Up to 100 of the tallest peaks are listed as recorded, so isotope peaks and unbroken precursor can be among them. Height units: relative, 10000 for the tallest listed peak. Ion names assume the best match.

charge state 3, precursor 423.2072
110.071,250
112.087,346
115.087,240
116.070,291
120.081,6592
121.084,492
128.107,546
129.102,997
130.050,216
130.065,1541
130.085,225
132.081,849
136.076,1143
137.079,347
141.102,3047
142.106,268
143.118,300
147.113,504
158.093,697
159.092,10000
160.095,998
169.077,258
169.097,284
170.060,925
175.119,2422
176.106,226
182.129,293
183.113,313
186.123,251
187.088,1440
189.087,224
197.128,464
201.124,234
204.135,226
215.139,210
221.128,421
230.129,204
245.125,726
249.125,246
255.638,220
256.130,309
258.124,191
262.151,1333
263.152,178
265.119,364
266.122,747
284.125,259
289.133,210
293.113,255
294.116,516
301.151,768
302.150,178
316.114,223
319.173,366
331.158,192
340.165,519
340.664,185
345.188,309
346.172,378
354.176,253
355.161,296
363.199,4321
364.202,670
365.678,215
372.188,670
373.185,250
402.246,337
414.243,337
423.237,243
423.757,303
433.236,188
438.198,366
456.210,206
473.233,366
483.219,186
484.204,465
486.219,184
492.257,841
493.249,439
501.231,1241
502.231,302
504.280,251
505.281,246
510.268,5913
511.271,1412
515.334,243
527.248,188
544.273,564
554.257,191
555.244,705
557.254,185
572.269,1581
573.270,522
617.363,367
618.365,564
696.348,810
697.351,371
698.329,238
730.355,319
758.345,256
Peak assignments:
y1 175.12
y2 262.15
y3 363.20
y4 510.27
y4 2+ 255.64
y5 696.35
b1 186.12
b2 301.15
b3 372.19
b4 501.23
b5 572.27
b6 758.35
y1-NH3 158.09
y2-NH3 245.13
y3-H2O 345.19
y3-NH3 346.17
y4-H2O 492.26
y5-NH3 2+ 340.17
b2-NH3 284.13
b3-H2O 354.18
b3-NH3 355.16
b4-H2O 483.22
b4-NH3 484.20
b5-H2O 554.26
b5-NH3 555.24
a4 473.23
a5 544.27
a6 730.36
TS internal 189.09
FT-CO internal 221.13
AW-CO internal 230.13
FT internal 249.13
AW internal 258.12
DAE internal 316.11
Imm-R-NH3 112.09
Imm-F 120.08
Imm-W 159.09
Imm-F M+1 121.08
Imm-W M+1 160.10
y2 M+1 263.15
y5-NH3 2+ M+1 340.66
y3 M+1 364.20
b4 M+1 502.23
y4 M+1 511.27
b5 M+1 573.27
y5 M+1 697.35
Leading candidate: [+57.0215]-KDAEAWFTSR [65%]; alternatively K[+57.0215]DAEAWFTSR [25%]
The peaks do not settle the modification site.
Source protein: Keratin, type I cytoskeletal 19 (KRT19, P08727) | Position in protein: 265-274 | Organism: Homo sapiens

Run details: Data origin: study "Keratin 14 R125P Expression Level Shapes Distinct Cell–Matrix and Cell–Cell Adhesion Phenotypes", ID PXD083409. Sample source (organism): Homo sapiens. Protease used: trypsin. The instrument used was Q Exactive HF.